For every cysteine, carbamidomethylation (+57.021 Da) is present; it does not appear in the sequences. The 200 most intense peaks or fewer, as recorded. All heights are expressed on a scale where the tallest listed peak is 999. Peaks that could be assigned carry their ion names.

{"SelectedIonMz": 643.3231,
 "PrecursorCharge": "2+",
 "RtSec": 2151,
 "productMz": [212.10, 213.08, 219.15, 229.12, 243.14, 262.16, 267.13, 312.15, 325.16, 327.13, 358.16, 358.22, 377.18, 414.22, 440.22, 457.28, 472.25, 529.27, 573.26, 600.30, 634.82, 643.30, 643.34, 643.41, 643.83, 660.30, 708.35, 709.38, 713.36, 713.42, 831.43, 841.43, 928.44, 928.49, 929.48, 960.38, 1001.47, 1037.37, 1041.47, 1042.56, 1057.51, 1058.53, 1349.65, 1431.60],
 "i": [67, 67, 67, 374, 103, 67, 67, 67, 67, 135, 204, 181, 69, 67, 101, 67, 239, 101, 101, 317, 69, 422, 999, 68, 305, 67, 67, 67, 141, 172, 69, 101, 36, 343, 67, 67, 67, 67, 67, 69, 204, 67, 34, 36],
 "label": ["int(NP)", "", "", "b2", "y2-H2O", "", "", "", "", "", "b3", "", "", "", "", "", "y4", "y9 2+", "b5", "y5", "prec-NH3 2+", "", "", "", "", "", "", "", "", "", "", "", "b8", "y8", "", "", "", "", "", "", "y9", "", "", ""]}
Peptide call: DLESQIQNPNK
Conf.: 99%
Close rivals: -
Modified residues: none
Calculated mass: 1284.6310 Da
Error: +0.5 ppm
Intensity explained: 35%
Measured neutral mass: 1284.632 Da
Order not shown by the fragments: D1-L2, S4-Q5, P9-K11

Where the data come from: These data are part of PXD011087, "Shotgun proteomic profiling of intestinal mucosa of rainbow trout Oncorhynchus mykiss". Taxonomy: Oncorhynchus mykiss. Experimental condition: material: posterior intestinal mucosa; treatment: Yersinia ruckeri biotype 2 (A7959-11) bath exposure; time: 3 days post exposure; extract: FASP tryptic digest. For digestion, trypsin was used. Measurements were performed with TripleTOF 5600 as the instrument.